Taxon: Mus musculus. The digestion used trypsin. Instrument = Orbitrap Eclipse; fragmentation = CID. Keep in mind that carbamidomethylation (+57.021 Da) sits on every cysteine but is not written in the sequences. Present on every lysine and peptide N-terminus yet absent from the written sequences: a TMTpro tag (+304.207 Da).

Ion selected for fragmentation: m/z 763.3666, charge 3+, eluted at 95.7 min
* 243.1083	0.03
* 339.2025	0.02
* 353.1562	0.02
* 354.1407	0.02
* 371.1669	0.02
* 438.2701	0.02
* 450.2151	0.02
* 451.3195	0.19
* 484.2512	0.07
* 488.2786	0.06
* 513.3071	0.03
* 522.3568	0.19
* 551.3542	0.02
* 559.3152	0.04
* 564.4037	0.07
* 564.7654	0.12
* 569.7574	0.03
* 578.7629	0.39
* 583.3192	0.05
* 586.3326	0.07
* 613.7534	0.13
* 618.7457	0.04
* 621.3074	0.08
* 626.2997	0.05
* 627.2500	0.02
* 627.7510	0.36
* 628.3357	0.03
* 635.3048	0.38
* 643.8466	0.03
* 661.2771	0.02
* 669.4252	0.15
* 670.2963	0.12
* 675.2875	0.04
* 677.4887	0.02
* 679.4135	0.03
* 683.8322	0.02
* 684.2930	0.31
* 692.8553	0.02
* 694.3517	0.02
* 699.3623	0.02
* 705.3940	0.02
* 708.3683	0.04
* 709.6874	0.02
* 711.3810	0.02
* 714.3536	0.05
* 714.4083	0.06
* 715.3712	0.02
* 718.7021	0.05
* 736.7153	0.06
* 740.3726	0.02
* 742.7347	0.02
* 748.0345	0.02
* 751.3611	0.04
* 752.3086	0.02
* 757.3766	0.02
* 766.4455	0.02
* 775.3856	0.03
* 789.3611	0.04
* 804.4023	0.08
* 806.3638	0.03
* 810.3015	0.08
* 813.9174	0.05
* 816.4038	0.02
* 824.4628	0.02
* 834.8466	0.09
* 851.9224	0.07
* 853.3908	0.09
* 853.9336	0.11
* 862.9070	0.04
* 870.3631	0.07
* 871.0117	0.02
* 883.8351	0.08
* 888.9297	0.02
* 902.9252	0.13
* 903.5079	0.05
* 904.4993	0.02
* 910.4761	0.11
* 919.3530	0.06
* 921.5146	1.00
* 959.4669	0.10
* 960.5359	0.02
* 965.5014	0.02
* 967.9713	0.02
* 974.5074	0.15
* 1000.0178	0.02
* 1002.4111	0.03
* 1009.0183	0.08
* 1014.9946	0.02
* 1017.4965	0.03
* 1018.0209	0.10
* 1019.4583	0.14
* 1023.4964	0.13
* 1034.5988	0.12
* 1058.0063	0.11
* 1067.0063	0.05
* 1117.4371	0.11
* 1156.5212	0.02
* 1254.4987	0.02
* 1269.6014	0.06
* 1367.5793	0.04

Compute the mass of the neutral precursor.
Result 2287.078 Da; calc: (m/z − 1.00728) × 3.

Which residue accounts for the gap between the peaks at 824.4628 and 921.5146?
Subtraction gives 97.0518, which matches the residue mass of proline (P) (97.0528).

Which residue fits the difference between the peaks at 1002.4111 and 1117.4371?
Spacing 115.0260 -> aspartate (D), residue mass 115.0269.

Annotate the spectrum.
mz,ion
243.1083,y2+
339.2025,internal PLQ
353.1562,y3-H2O+
354.1407,y3-NH3+
371.1669,y3+
438.2701,internal PLQV
484.2512,y4+
488.2786,b2-H3PO4+
551.3542,internal PLQVL
559.3152,b3-H3PO4+
578.7629,b8-H3PO4++
583.3192,y5+
586.3326,y10++
618.7457,b8-H2O++
627.7510,b8++
635.3048,b9-H3PO4++
643.8466,y11++
675.2875,b9-H2O++
679.4135,internal PLQVLQ
683.8322,b10-H3PO4++
684.2930,b9++
694.3517,y6-NH3+
699.3623,y12-H2O++
708.3683,y12++
711.3810,y6+
740.3726,b11-H3PO4++
775.3856,b5-H3PO4+
789.3611,b11++
804.4023,b12-H3PO4++
816.4038,y14++
824.4628,y7+
851.9224,y15++
853.3908,b12++
853.9336,b13-H3PO4++
902.9252,b13++
903.5079,y8-H2O+
910.4761,b14-H3PO4++
921.5146,y8+
959.4669,b14++
974.5074,b15-H3PO4++
1002.4111,b6+
1018.0209,b16-H3PO4++
1019.4583,b7-H3PO4+
1023.4964,b15++
1034.5988,y9+
1058.0063,b16-H2O++
1067.0063,b16++
1117.4371,b7+
1156.5212,b8-H3PO4+
1254.4987,b8+
1269.6014,b9-H3PO4+
1367.5793,b9+

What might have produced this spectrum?
NS[Phospho]ASEEDHLPLQVLQSH (98%)

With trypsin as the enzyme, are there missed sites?
Zero missed sites.

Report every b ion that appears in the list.
b6, b7, b8, b9, b11, b12, b13, b14, b15 and b16.

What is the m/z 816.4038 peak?
m/z 816.4038 is assigned as y14++, that is, the last 14 residues (SEEDHLPLQVLQSH), charge 2+.